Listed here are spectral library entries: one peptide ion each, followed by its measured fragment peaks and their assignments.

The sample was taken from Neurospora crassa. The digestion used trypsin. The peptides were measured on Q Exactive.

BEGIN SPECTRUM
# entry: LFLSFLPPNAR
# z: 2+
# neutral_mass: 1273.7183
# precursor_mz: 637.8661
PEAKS
102.056 (3)
103.055 (3)
104.053 (2)
110.072 (13)
120.081 (84) Imm-F
129.103 (27)
130.087 (6)
136.076 (11)
147.113 (9)
169.134 (4)
173.129 (3) int. LS-CO
175.120 (11) y1
183.113 (3) int. LS-H2O
184.074 (3)
186.091 (4)
197.128 (4)
201.124 (7) int. LS
207.113 (4) int. SF-CO
227.176 (3)
229.118 (3)
231.114 (14)
233.165 (63) a2
235.108 (7) int. SF
246.156 (3) y2
246.182 (3)
249.124 (5)
259.108 (3)
261.161 (49) b2
277.656 (4) y5(2+)
301.228 (3)
303.171 (3)
309.156 (3) int. PPN
325.224 (3)
329.221 (5)
330.182 (30) int. FLS-H2O
343.171 (4) y3-NH3
343.236 (11)
348.193 (15) int. FLS
363.206 (4)
373.151 (4)
374.245 (4) b3
380.192 (4) int. PPNA
397.221 (6)
398.204 (7)
416.255 (4)
440.229 (5) y4-NH3
443.268 (8) b4-H2O
457.255 (7) y4
461.276 (4) b4
471.328 (3)
477.249 (6)
494.273 (11)
495.270 (3)
520.251 (3)
536.295 (4)
537.280 (22) y5-NH3
554.306 (100) y5
651.294 (3)
667.392 (27) y6
721.428 (4) b6
814.463 (20) y7
901.490 (39) y8
996.550 (2) y9-H2O
1014.575 (20) y9
END SPECTRUM
Est. probability: 99%

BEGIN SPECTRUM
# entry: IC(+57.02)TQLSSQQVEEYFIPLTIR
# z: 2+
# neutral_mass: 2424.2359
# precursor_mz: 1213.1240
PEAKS
101.072 (5) Imm-Q
120.081 (3) Imm-F
129.103 (2)
131.118 (4)
133.043 (3) Imm-C(cam)
157.134 (2)
166.087 (2)
169.134 (3)
175.119 (11) y1
183.114 (2)
197.129 (4)
211.145 (2) int. IP
212.104 (4) int. TQ-H2O
216.099 (2) int. SQ
228.135 (2) int. QV
230.114 (8) int. TQ
242.151 (5) int. QL
244.076 (2) int. C(+57.02)T-H2O
246.128 (2) a2
257.096 (3)
262.088 (3) int. C(+57.02)T
266.151 (2)
274.123 (16) b2
284.162 (5)
288.203 (3) y2
294.182 (2) int. PLT-H2O
308.162 (2)
310.214 (2)
311.172 (2)
312.193 (2) int. PLT
325.189 (2) int. TQL-H2O
343.198 (5) int. TQL
357.159 (3) b3-H2O
372.135 (4) int. C(+57.02)TQ-H2O
372.226 (2) y3-NH3
375.169 (3) b3
389.252 (6) y3
390.145 (10) int. C(+57.02)TQ
392.196 (3)
394.210 (2)
412.220 (2)
468.200 (2)
475.237 (2) a4
485.220 (5) b4-H2O
486.206 (2) b4-NH3
502.337 (2) y4
503.229 (12) b4
544.272 (2)
572.252 (3)
581.381 (2) y5-H2O
582.363 (7) y5-NH3
588.316 (2) a5
599.389 (100) y5
616.315 (4) b5
712.474 (12) y6
859.541 (9) y7
1022.607 (9) y8
1151.642 (6) y9
1280.689 (11) y10
1379.756 (7) y11
1490.786 (2) y12-NH3
1507.823 (4) y12
1722.919 (3) y14
1809.947 (5) y15
END SPECTRUM
Est. probability: 99%

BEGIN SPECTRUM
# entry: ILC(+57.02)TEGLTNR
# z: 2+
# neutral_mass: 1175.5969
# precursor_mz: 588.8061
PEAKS
102.056 (6) Imm-E
110.072 (100)
112.088 (4) Imm-R-NH3
115.088 (12)
116.072 (9)
120.081 (77)
129.103 (43)
130.087 (20)
131.119 (14)
133.043 (52) Imm-C(cam)
136.076 (39)
143.118 (19)
147.114 (21)
158.094 (16) y1-NH3
159.093 (5)
169.099 (6)
171.078 (9)
171.114 (16)
173.130 (6)
175.120 (83) y1
187.109 (6)
199.181 (75) a2
201.125 (9)
203.122 (13)
209.141 (5)
215.140 (10)
227.176 (23) b2
228.135 (5)
233.166 (30)
234.092 (10)
243.137 (13)
244.137 (6)
246.156 (63)
249.162 (5)
257.163 (6)
261.161 (6)
262.087 (10)
274.123 (6)
296.198 (5)
314.173 (13)
315.177 (14)
328.193 (5)
345.227 (16)
346.227 (22)
373.182 (5) y3-NH3
387.207 (5) b3
390.212 (14) y3
414.177 (25)
560.318 (62) y5
571.317 (11)
643.358 (5)
652.387 (5)
662.316 (27)
689.358 (41) y6
761.385 (20)
790.408 (49) y7
797.500 (5)
798.488 (18)
799.496 (27)
841.419 (6)
884.496 (5)
933.417 (6) y8-NH3
950.438 (84) y8
1063.522 (14) y9
END SPECTRUM
Est. probability: 99%

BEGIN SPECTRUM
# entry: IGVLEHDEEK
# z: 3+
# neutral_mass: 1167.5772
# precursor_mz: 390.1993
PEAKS
102.056 (3) Imm-E
110.072 (22) Imm-H
112.087 (3)
115.087 (3)
116.071 (2)
119.050 (3)
120.081 (10)
129.066 (2)
129.103 (78) y1-H2O
130.087 (14) y1-NH3
136.076 (100)
143.118 (7) a2
147.113 (19) y1
149.024 (10)
152.070 (3)
157.098 (8)
158.093 (7)
171.113 (8) b2
175.120 (26)
185.166 (3)
197.129 (8)
201.124 (2)
213.087 (2)
215.140 (7)
218.150 (8)
240.135 (3)
242.151 (2)
243.134 (2)
245.127 (7)
249.161 (46)
251.104 (2)
253.094 (6)
258.146 (6) y2-H2O
261.124 (2)
270.181 (4) b3
276.155 (5) y2
277.155 (13)
288.204 (5)
316.163 (8)
329.147 (5) y5(2+)
332.670 (2)
333.188 (8)
364.124 (3)
376.149 (3)
382.136 (7)
387.189 (2) y3-H2O
405.201 (2) y3
432.258 (16)
442.281 (2)
450.207 (2) y7(2+)
485.284 (2)
490.280 (2)
503.296 (79)
511.180 (7)
520.224 (6) y4
536.286 (6)
616.381 (15)
644.375 (3)
649.372 (7) b6
657.286 (10) y5
658.281 (2)
753.306 (2)
786.323 (3) y6
899.410 (6) y7
END SPECTRUM
Est. probability: 99%

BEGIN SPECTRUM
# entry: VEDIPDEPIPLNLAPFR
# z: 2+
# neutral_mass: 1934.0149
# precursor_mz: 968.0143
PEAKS
101.071 (6)
102.056 (7) Imm-E
104.054 (41)
110.072 (14)
120.081 (22) Imm-F
129.103 (19)
130.087 (8)
136.076 (21)
147.114 (15)
169.098 (8)
175.120 (15) y1
183.150 (12)
184.074 (16)
185.093 (7)
187.108 (8)
197.129 (8)
201.124 (41) a2
211.145 (6)
213.088 (34)
215.104 (21)
219.081 (14)
226.120 (7)
229.119 (42) b2
233.096 (11)
241.082 (7)
242.150 (6)
245.077 (12)
247.076 (14)
249.161 (6)
258.109 (6)
259.092 (12)
260.108 (12)
261.091 (23)
262.141 (30)
324.121 (8) int. PDE-H2O
325.188 (6) int. PLN
326.172 (6) int. DIP
342.130 (44) int. PDE
344.146 (100) b3
346.144 (10)
375.225 (11)
376.117 (10)
389.146 (10)
390.132 (10)
419.241 (17) y3
421.173 (9)
429.236 (11)
439.184 (13) int. PDEP
441.197 (6) int. DIPD
490.279 (9) y4
538.289 (16)
667.334 (10)
717.406 (7) y6
778.358 (7)
907.544 (8)
908.533 (6)
926.435 (15)
927.552 (64) y8
1082.522 (17)
1137.683 (43) y10
1229.583 (10)
1230.563 (6)
1266.726 (12) y11
1478.802 (31) y13
END SPECTRUM
Est. probability: 99%